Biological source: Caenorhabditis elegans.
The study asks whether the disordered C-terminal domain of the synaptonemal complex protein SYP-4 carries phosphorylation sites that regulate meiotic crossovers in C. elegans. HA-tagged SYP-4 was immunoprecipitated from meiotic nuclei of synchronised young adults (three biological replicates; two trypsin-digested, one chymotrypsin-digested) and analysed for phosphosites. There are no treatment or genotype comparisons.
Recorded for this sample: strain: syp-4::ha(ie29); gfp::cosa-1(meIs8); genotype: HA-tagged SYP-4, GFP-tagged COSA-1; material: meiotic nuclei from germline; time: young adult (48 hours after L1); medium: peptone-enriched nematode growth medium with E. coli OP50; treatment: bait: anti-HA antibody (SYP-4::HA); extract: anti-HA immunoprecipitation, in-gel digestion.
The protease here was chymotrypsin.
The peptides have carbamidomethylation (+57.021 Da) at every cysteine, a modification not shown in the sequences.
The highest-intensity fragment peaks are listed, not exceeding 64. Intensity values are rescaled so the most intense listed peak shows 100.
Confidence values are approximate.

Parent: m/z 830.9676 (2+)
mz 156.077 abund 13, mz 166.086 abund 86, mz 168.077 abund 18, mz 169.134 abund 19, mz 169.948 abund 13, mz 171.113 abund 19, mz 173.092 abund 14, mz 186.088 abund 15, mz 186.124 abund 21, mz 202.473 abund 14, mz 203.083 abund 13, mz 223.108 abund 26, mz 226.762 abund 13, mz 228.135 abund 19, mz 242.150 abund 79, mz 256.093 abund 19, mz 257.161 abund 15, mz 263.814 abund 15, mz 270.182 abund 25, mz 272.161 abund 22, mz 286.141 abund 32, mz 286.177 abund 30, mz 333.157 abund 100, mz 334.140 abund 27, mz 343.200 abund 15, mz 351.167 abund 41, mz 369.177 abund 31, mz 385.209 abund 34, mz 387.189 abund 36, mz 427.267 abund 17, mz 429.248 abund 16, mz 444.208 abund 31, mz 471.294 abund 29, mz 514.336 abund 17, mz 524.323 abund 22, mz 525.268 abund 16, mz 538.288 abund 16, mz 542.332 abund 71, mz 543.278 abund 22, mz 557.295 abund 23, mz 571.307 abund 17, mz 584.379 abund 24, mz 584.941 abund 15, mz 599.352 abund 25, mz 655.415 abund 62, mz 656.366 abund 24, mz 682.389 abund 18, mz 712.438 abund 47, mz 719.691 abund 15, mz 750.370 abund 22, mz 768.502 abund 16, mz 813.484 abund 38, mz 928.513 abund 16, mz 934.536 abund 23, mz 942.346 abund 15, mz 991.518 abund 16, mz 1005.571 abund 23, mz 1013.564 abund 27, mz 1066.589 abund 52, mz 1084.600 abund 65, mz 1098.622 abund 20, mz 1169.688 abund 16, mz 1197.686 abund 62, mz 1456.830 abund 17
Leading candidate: VGLDTGLAGKTAIIQGF [99%]
Mods: none; Theoretical neutral mass: 1659.9196 Da; Matched intensity: 52%; Protein's organism: Caenorhabditis elegans; Precursor neutral mass: 1659.921 Da; Stretches of unproven order: V1-L3, T5-G6, G9-T11
Matched peaks: 166.086: y1, 223.108: y2, 242.150: internal GLA, 257.161: internal AGK, 270.182: b3, 272.161: internal TGL, 286.141: internal GLD, 286.177: internal TAI, 333.157: y3-H2O, 334.140: y3-NH3, 343.200: internal TGLA, 351.167: y3, 385.209: b4, 387.189: internal GLDT, 525.268: b6-H2O, 543.278: b6, 599.352: b13++, 656.366: b7, 934.536: y9, 1005.571: y10, 1013.564: b11, 1066.589: b12-H2O, 1084.600: b12, 1169.688: a13, 1197.686: b13